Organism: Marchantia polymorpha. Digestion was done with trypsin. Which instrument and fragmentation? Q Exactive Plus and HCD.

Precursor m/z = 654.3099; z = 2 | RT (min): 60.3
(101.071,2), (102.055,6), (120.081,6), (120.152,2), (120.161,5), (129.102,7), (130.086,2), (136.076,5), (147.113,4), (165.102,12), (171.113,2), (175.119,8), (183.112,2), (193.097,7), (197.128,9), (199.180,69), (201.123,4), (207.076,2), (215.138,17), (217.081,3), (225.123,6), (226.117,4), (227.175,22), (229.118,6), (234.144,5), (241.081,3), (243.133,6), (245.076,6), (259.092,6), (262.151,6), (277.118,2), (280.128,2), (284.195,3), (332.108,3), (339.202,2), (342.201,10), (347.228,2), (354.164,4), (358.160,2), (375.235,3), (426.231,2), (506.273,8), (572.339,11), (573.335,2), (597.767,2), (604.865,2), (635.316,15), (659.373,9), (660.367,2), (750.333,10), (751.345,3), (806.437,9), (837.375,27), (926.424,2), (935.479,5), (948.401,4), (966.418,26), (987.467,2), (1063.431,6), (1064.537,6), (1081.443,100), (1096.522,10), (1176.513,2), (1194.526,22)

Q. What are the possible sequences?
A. ILDESDEMLSR - secure

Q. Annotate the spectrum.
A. 102.06 is immonium E, 175.12 is y1, 183.11 is int. LS-H2O, 199.18 is a2, 201.12 is int. LS, 217.08 is int. ES, 227.18 is b2, 229.12 is int. LD, 245.08 is int. DE, 262.15 is y2, 332.11 is int. DES, 342.20 is b3, 358.16 is int. LDE, 375.24 is y3, 506.27 is y4, 597.77 is y10++, 635.32 is y5, 837.38 is y7, 948.40 is y8-H2O, 966.42 is y8, 1063.43 is y9-H2O, 1081.44 is y9, 1176.51 is y10-H2O, 1194.53 is y10